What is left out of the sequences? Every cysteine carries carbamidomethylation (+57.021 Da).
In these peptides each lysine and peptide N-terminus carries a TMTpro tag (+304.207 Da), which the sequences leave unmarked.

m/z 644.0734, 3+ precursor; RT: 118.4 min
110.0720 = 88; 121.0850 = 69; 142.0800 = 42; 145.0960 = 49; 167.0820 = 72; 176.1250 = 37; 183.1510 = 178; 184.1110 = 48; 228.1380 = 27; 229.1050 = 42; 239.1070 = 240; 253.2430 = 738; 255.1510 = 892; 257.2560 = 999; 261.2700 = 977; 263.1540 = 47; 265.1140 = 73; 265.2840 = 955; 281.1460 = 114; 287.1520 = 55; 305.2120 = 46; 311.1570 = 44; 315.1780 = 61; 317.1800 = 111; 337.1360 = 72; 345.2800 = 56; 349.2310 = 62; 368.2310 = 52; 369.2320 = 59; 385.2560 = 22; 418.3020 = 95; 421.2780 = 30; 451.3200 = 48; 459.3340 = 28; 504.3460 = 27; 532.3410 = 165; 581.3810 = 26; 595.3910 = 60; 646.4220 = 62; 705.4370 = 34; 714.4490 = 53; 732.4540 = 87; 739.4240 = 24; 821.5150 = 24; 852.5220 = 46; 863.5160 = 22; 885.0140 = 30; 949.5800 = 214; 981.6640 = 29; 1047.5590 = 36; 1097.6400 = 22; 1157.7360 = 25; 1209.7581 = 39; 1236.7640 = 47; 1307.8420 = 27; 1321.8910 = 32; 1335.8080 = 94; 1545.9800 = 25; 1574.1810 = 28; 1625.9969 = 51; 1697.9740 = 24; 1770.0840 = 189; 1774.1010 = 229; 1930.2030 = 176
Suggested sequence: PFKPSAVPLPIR (prob. 55%)
Precursor neutral mass: 1929.198 Da
Fragment assignments: 949.5800 y9, 1930.2030 prec, 1335.8080 b7, 595.3910 y5, 368.2310 y3-NH3, 1625.9969 b10-NH3, 1236.7640 b6, 305.2120 intact tag, 852.5220 y8, 1545.9800 b9, 385.2560 y3

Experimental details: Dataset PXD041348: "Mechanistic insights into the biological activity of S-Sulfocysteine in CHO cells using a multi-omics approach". The sample was sourced from Cricetulus griseus. Recorded for this sample: run type: fraction series; strain: CHO-K1 GS; material: cells; extract: tryptic peptides, high pH reversed-phase fraction; fraction: fraction 4. For digestion, trypsin was used. The peptides were measured on timsTOF Pro.